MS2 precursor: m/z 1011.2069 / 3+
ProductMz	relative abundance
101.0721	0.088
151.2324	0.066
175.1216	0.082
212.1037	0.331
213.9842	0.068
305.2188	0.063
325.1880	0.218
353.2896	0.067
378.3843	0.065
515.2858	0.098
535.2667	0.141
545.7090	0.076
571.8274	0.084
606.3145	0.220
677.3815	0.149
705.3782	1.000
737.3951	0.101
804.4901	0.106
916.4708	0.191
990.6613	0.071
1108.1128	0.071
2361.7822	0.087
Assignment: (tmtpro)-DDAVPNLIQLITNSVEMHAYTVQR (confidence 90%)
Bonds covered: 6 of 23; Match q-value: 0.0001; Species: Mus musculus; Order not shown by the fragments: D1-D2, P5-N6, L7-H18, A19-Q23
Fragment matches:
m/z 175.1216: y(1)
m/z 737.3951: y(6)
m/z 535.2667: b(2)
m/z 606.3145: b(3)
m/z 705.3782: b(4)
m/z 916.4708: b(6)
m/z 677.3815: a(4)
m/z 212.1037: int(PN)
m/z 325.1880: int(PNL)
m/z 101.0721: immonium Q

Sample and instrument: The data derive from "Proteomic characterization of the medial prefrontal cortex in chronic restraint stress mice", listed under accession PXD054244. The origin of the sample is Mus musculus. Sample details: material: medial prefrontal cortex. Enzyme used for proteolysis: trypsin. Acquisition instrument: Orbitrap Fusion Lumos.